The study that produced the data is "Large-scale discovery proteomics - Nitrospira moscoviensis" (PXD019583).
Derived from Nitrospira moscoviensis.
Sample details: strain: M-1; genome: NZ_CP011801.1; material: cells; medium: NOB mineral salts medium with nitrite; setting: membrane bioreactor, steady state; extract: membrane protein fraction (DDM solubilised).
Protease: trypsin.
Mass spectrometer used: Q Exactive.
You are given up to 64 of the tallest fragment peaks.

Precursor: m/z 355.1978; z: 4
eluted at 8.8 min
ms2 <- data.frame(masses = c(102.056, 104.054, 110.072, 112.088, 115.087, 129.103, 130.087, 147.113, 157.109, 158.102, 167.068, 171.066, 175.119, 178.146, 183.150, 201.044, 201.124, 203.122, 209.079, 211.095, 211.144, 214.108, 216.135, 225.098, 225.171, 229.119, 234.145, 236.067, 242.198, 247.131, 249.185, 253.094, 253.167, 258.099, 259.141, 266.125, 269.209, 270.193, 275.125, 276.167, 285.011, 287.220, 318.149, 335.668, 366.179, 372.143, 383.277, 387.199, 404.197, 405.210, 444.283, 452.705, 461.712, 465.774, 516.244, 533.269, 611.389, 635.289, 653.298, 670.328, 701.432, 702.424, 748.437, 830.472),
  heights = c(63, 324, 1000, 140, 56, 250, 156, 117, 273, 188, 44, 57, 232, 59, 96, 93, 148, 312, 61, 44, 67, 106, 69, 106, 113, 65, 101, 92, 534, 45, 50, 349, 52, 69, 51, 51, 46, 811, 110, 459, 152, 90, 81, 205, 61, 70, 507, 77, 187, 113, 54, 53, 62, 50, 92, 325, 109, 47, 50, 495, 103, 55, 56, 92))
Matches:
1. RLILDHHQETR (99%)
Modifications: none | Molecular formula: C60H100N22O18 | Calculated mass: 1416.7586 Da | Share of listed intensity explained: 67% | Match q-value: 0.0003 | Protein's organism: Nitrospira moscoviensis | Stretches of unproven order: R1-L2
Fragment ions: {"102.06": "imm E", "110.07": "imm H", "112.09": "imm R-NH3", "157.11": "y1-H2O", "175.12": "y1", "201.12": "internal LD-CO", "225.10": "internal DH-CO", "229.12": "internal LD", "242.20": "a2", "247.13": "internal HH-CO", "253.09": "internal DH", "253.17": "b2-NH3", "259.14": "y2-NH3", "266.13": "internal HQ", "270.19": "b2", "275.13": "internal HH", "276.17": "y2", "335.67": "y5++", "366.18": "internal LDH", "383.28": "b3", "387.20": "y3-H2O", "404.20": "y6++", "405.21": "y3", "452.71": "y7-H2O++", "461.71": "y7++", "516.24": "y4-NH3", "533.27": "y4", "611.39": "b5", "653.30": "y5-NH3", "670.33": "y5"}